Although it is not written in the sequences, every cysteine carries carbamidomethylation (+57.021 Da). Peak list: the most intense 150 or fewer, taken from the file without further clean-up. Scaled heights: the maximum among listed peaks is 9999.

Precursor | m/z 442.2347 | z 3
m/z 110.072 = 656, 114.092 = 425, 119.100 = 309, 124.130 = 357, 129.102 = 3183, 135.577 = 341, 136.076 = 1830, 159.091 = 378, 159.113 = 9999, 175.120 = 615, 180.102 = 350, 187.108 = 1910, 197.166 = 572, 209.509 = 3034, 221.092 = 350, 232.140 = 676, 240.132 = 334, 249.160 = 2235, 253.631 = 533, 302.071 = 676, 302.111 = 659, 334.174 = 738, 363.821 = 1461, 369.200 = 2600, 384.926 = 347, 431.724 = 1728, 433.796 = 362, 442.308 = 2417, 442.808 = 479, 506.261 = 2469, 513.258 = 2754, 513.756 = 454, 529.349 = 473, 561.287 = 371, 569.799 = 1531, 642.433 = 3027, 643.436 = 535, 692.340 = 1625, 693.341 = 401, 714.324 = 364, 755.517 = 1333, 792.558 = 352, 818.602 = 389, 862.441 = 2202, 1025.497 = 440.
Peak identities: 175.12 (y1), 232.14 (y2), 369.20 (y3), 506.26 (y4), 253.63 (y4++), 692.34 (y5), 862.44 (y7), 431.72 (y7++), 1025.50 (y8), 513.26 (y8++), 569.80 (y9++), 187.11 (b2), 561.29 (y9-NH3++), 159.11 (a2), 221.09 (int YG), 334.17 (int IYG), 110.07 (imm H), 136.08 (imm Y), 159.09 (imm W), 513.76 (y8++ isotope), 693.34 (y5 isotope)
Best match: SVIYGLWHHGR, near certain
Theoretical neutral mass: 1323.6836 Da
Mass error: -1.0 ppm
Bonds covered: 8 of 10
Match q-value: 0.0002
Neutral mass: 1323.682 Da
Order not fixed by the main ion series: S1-V2, G5-L6

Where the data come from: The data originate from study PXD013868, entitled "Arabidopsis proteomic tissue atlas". Material from Arabidopsis thaliana was analysed. Sample conditions: strain: Columbia-0; genotype: wild type. The sample was digested using trypsin. Tandem mass spectra were obtained on Q Exactive HF by means of HCD fragmentation.